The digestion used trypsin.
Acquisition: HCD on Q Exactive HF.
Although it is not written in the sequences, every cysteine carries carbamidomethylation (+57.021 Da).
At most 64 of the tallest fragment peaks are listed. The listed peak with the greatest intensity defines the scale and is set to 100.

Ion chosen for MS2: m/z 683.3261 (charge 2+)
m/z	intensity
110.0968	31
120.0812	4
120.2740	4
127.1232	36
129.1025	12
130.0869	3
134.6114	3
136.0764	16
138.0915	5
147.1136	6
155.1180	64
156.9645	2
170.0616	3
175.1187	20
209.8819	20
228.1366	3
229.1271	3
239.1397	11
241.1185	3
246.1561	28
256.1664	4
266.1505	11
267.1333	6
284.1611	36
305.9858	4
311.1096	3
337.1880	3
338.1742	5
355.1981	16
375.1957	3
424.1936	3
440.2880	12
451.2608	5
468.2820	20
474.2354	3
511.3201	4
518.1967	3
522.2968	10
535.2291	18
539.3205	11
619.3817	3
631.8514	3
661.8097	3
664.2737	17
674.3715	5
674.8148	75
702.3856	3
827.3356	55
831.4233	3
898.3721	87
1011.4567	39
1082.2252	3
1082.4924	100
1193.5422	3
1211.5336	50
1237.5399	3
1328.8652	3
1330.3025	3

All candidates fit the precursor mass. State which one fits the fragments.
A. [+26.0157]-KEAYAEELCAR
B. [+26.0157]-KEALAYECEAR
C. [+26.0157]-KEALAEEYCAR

B - [+26.0157]-KEALAYECEAR. The number of matched b and y ions is 9 for A, 17 for B and 12 for C.

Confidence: probable
Matched peaks: 127.1232 a1 | 136.0764 imm. Y | 155.1180 b1 | 175.1187 y1 | 229.1271 y2-NH3 | 246.1561 y2 | 256.1664 a2 | 266.1505 b2-H2O | 267.1333 b2-NH3 | 284.1611 b2 | 337.1880 b3-H2O | 338.1742 b3-NH3 | 355.1981 b3 | 375.1957 y3 | 440.2880 a4 | 468.2820 b4 | 511.3201 a5 | 522.2968 b5-NH3 | 535.2291 y4 | 539.3205 b5 | 664.2737 y5 | 674.8148 parent-NH3(2+) | 702.3856 b6 | 827.3356 y6 | 831.4233 b7 | 898.3721 y7 | 1011.4567 y8 | 1082.4924 y9 | 1211.5336 y10